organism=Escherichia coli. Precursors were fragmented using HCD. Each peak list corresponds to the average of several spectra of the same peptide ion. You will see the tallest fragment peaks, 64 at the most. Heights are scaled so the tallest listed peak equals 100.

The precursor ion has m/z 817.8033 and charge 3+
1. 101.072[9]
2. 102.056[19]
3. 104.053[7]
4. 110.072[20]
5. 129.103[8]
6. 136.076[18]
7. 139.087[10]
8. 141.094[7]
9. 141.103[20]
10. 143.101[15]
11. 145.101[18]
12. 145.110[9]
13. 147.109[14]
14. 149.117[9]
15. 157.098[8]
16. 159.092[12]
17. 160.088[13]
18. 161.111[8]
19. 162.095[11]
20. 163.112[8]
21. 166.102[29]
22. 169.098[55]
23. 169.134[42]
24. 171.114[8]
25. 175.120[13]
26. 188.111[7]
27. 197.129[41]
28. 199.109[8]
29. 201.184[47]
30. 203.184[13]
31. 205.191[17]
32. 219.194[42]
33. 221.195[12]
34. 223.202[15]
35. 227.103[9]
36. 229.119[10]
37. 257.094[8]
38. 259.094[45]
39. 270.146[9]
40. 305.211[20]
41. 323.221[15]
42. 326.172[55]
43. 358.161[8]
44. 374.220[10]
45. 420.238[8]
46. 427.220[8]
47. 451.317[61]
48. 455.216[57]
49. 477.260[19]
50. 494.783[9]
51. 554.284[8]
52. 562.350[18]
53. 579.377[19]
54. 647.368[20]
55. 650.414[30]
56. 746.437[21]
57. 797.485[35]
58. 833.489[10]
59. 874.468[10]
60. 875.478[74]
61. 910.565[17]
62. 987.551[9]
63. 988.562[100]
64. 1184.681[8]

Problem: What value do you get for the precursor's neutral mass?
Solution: 2450.388 Da, obtained as 3 × (m/z − 1.00728).

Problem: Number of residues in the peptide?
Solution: The peptide has 17 residues.

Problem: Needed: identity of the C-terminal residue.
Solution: Lysine (K)

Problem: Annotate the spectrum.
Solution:
ion	m/z
y1+ +K(+304.21)	451.317
y2+ +Q	579.377
y3+ +A	650.414
y4+ +F	797.485
y5+ +I	910.565
b2+ +(+304.21)-GD	477.260
b4+ +LG	647.368
b5+ +V	746.437
b6+ +E	875.478
b7+ +I	988.562
b9+ +PV	1184.681
a3+	562.350
internal PVE	326.172
internal VEE	358.161
internal PVEE	455.216
internal PVEEV	554.284
imm. Q	101.072
imm. E	102.056
cleaved tag	305.211

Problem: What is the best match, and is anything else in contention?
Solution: {"(+304.21)-GDLGVEIPVEEVIFAQK(+304.21)": "99%"}